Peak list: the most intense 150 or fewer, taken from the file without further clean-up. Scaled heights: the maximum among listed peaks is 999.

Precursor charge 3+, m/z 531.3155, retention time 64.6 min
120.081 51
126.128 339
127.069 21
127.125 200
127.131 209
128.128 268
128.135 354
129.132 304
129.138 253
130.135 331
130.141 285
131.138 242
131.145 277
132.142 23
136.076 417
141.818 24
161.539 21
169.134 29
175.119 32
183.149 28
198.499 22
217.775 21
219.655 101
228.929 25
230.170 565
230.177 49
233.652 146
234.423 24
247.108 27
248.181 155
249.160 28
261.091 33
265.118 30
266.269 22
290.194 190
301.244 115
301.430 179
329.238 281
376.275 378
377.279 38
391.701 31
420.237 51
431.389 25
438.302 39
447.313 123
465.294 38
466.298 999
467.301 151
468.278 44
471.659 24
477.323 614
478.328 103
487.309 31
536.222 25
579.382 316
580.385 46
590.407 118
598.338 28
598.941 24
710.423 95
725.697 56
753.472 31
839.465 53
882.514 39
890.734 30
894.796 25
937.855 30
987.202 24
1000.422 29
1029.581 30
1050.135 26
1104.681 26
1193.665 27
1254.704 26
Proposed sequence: [+229.1629]-VHLMEYITK[+229.1629] - 0.99
Mods: a TMT 6/10/11-plex tag on the N-terminus and a TMT 6/10/11-plex tag on K9
Error: +2.3 ppm
Bonds covered: 8 of 8
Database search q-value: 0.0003
From protein: BTB/POZ domain-containing protein KCTD6 (Kctd6, Q8BNL5)
Residues: 192-200
Organism: Mus musculus
Measured neutral mass: 1590.925 Da
Interpreted peaks:
126.128	reporter ion
127.125	reporter ion
127.131	reporter ion
128.128	reporter ion
128.135	reporter ion
129.132	reporter ion
129.138	reporter ion
130.135	reporter ion
130.141	reporter ion
131.138	reporter ion
131.145	reporter ion
132.142	reporter ion isotope
136.076	imm. Y
230.170	tag ion
233.652	b2++
261.091	ME internal
290.194	b3++
301.244	a1
329.238	b1
376.275	y1
377.279	y1 isotope
420.237	b5++
438.302	a2
466.298	b2
467.301	b2 isotope
477.323	y2
478.328	y2 isotope
579.382	b3
580.385	b3 isotope
590.407	y3
710.423	b4
753.472	y4
839.465	b5
882.514	y5

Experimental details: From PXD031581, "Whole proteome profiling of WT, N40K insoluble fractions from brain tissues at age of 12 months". The biological source of the sample is Mus musculus. The sample: run type: fraction series; material: hippocampus; time: 12 months of age; extract: RIPA-insoluble fraction (8 M urea, 2% SDS); tmt mix: wild type and N40K transgenic; fraction: 32. Protease for the digest: trypsin. Acquired on Q Exactive HF with HCD.